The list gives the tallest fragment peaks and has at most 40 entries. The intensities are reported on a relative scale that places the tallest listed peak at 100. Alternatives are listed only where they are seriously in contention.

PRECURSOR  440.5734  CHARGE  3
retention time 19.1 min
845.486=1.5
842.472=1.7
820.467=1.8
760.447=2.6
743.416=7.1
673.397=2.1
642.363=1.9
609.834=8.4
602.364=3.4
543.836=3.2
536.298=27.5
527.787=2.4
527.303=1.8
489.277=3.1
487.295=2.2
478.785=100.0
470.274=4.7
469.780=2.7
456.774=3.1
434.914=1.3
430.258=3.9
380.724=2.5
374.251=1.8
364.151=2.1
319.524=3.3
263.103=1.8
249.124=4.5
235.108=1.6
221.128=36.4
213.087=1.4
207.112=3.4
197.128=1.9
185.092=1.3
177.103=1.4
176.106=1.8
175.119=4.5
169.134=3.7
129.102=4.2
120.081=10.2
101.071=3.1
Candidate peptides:
- TFDPVTTNRLR: secure
Modified residues: none; Molecular formula: C57H94N18O18; Theoretical neutral mass: 1318.6993 Da; Error: -0.7 ppm; Matched intensity: 85%; Bond coverage: 6 of 10; Protein match: PDZ domain-containing protein (Amuc_2107, B2UPN8); Position in protein: 1418-1428; Order taken from the database: T6-L10
What each peak is:
immonium F	120.08
internal-PV-CO	169.13
y1	175.12
internal-DP-CO	185.09
internal-PV	197.13
internal-DP	213.09
a2	221.13
internal-FD-CO	235.11
b2	249.12
internal-FD	263.10
y8(3+)	319.52
b3	364.15
y6(2+)	380.72
y7(2+)	430.26
y8-H2O(2+)	469.78
y8-NH3(2+)	470.27
y8(2+)	478.79
y9-NH3(2+)	527.79
y9(2+)	536.30
y10(2+)	609.83
y5-NH3	642.36
y6-NH3	743.42
y6	760.45
Probable second peptide in the scan: KGDVVFALDKAR, 3+, precursor 440.25. Ions: y3 374.25, y4 489.28, y5 602.36, y6 673.40, y7 820.47

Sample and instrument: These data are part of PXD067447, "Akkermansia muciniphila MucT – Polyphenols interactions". The sample derives from Akkermansia muciniphila ATCC BAA-835. The sample: strain: MucT (ATCC BAA-835); material: cells; medium: basal medium; treatment: vehicle control; time: 21 h. Proteins were proteolysed with trypsin. Acquisition details: instrument Orbitrap Exploris 480, fragmentation HCD.